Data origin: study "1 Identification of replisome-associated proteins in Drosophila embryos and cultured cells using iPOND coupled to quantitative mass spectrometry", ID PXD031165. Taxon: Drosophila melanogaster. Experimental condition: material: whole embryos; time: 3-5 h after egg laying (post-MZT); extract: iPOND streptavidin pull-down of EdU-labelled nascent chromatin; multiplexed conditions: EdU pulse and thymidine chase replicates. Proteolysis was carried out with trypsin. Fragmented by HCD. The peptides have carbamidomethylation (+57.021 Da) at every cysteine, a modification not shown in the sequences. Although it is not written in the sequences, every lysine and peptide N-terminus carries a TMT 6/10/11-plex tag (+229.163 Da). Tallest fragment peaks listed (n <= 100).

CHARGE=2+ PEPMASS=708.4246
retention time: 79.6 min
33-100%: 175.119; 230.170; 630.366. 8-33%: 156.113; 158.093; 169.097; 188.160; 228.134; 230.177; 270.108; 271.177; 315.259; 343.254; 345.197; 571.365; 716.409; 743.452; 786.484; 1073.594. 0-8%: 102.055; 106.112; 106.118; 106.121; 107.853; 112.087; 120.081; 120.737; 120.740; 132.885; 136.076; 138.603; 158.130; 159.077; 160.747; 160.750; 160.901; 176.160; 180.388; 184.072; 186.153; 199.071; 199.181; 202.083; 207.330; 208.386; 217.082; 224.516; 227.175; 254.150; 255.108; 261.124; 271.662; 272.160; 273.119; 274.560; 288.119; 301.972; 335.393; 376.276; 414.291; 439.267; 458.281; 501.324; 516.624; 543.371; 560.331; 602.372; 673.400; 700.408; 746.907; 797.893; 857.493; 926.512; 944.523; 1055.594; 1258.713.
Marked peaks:
immonium E	102.055
immonium R-NH3	112.087
y1-NH3	158.093
y1	175.119
whole tag	230.170
internal SAI-H2O	254.150
internal NSA-H2O	255.108
internal ASE-H2O	270.108
y2-NH3	271.177
internal SAI	272.160
internal NSA	273.119
internal ASE	288.119
a1	315.259
b1	343.254
b2	414.291
b3	501.324
a4	602.372
b4	630.366
y6	673.400
b5	743.452
y7	786.484
b6	857.493
b7-H2O	926.512
b7	944.523
y10-H2O	1055.594
y10	1073.594
Matches: {"IASELNSAILR": "very high"}
Elemental formula: C59[13C]4H111N16[15N]O19 | Calculated mass: 1414.8347 Da | Precursor error: -0.0 ppm | Protein's organism: Drosophila melanogaster